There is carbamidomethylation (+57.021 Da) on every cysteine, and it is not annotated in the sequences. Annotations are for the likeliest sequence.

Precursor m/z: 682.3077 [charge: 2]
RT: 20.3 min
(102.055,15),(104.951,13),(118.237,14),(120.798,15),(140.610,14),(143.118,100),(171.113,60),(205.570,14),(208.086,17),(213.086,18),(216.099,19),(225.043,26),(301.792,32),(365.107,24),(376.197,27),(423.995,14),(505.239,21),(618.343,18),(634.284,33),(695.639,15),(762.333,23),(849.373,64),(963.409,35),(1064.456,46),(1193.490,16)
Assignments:
376.197	y3 +NSR
505.239	y4 +E
634.284	y5 +E
762.333	y6 +Q
849.373	y7 +S
963.409	y8 +N
1064.456	y9 +T
1193.490	y10 +E
171.113	b2 +GL
143.118	a2
216.099	internal TN
102.055	E immonium
Proposed peptide: GLETNSQEENSR
Est. probability: 99%
Other contenders: none close
Mods: none; Chemical formula: C52H86N18O25; Theoretical neutral mass: 1362.6012 Da; Precursor error: -0.2 ppm; Share of listed intensity explained: 66%; Bonds covered: 8 of 11; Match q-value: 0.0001; Species: Mus musculus

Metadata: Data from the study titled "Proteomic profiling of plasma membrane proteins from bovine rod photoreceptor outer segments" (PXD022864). Organisms in this study: Bos taurus and Mus musculus. Sample details: material: retina serial section; section number: 3. Digestion enzyme: trypsin. Tandem mass spectra were obtained on Q Exactive HF by means of HCD fragmentation.